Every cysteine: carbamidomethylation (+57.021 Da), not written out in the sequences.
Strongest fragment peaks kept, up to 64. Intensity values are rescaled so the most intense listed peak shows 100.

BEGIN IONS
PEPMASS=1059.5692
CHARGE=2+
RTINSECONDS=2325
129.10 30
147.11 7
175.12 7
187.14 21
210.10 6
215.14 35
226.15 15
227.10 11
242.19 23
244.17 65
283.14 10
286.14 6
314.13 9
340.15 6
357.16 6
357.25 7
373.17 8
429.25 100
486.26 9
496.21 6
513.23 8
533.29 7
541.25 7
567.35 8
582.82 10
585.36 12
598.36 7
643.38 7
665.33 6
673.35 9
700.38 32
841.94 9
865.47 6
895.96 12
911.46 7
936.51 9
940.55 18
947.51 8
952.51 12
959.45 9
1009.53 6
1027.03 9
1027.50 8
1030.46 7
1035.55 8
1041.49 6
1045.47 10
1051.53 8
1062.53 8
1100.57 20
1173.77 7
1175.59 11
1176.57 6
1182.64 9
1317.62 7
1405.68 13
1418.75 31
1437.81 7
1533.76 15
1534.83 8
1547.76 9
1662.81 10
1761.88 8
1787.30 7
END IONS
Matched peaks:
y1 +K	147.11
y2 +P	244.17
y3 +I	357.25
y8	936.51
y13	1418.75
y15 +ED	1662.81
y16 2+ +K	895.96
y17 2+ +L	952.51
b2 +TI	215.14
b5 +LKE	585.36
b6 +D	700.38
b11	1182.64
b12 2+ +Y	673.35
b14 +ST	1533.76
b16 +VE	1761.88
y1-H2O	129.10
y2-H2O	226.15
b5-H2O	567.35
b10-H2O 2+	533.29
b11-H2O 2+	582.82
a2	187.14
int PAN	283.14
int KED	373.17
int LKED	486.26
Sequence: TILKEDPANTVYSTVEIPK - confident
Modified residues: none
Chemical formula: C95H156N22O32
Mass error: -0.8 ppm
Bonds covered: 11 of 18
Precursor neutral mass: 2117.124 Da

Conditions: Sample conditions: run type: standard. The experiment used HCD for fragmentation. The sample consists of synthetic peptides.